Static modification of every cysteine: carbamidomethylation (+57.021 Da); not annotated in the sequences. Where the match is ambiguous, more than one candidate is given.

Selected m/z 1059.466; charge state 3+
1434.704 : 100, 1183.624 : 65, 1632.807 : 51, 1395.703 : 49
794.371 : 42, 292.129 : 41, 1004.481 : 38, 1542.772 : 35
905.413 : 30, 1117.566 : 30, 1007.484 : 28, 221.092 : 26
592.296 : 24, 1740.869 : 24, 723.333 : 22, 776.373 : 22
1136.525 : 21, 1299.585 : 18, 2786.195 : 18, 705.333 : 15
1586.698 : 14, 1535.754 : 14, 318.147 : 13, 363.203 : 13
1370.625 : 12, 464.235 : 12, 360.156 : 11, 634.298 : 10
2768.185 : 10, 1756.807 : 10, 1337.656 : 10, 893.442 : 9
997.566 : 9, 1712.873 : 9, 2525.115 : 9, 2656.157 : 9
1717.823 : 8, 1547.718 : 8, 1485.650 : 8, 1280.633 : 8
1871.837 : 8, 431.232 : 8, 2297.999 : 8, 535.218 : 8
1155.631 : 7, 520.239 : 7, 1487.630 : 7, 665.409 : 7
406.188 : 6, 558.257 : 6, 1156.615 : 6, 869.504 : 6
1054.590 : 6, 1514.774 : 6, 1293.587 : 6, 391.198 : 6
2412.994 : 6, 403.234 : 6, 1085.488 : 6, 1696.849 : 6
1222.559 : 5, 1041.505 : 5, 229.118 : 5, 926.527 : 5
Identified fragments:
y4	464.235
y6 +GA	592.296
y7 +M	723.333
y8 +A	794.371
y9 +V	893.442
y10 +N	1007.484
y11 +E	1136.525
y12 +Y	1299.585
y13 +A	1370.625
y14 +D	1485.650
y15 +T	1586.698
y17 +GL	1756.807
y18 +D	1871.837
y22	2297.999
y26	2786.195
b2 +YG	221.092
b3 +A	292.129
b4 +V	391.198
b5 +E	520.239
y26-H2O	2768.185
a4	363.203
internal VEM	360.156
Sequences that fit: {"YGAVEMLDSMAHDGLTDAYENVAMGASTEK": "99%"}
Modifications: none | Elemental formula: C133H206N34O50S3 | Share of listed intensity explained: 35% | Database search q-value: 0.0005 | From protein: Probable acetyl-CoA acetyltransferase (SRIMR7_12435, A0ABY3Z019) | Order taken from the database: Y1-G2, M6-D8, S9-H12, G14-L15, G25-A26, S27-K30

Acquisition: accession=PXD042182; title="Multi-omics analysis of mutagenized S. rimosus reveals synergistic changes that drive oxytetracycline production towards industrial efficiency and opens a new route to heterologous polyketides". Taxon: Streptomyces rimosus subsp. rimosus. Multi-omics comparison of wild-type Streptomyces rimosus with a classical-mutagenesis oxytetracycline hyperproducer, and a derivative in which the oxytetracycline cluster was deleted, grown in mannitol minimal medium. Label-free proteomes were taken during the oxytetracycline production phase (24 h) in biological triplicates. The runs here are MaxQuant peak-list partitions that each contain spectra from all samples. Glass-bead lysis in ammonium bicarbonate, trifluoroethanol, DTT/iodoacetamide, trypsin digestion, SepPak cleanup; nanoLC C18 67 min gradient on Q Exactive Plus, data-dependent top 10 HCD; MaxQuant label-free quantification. Sample conditions: material: cells. The proteins were cleaved with trypsin. Multiply charged fragments may be listed at their singly charged m/z, since the data were charge-deconvoluted.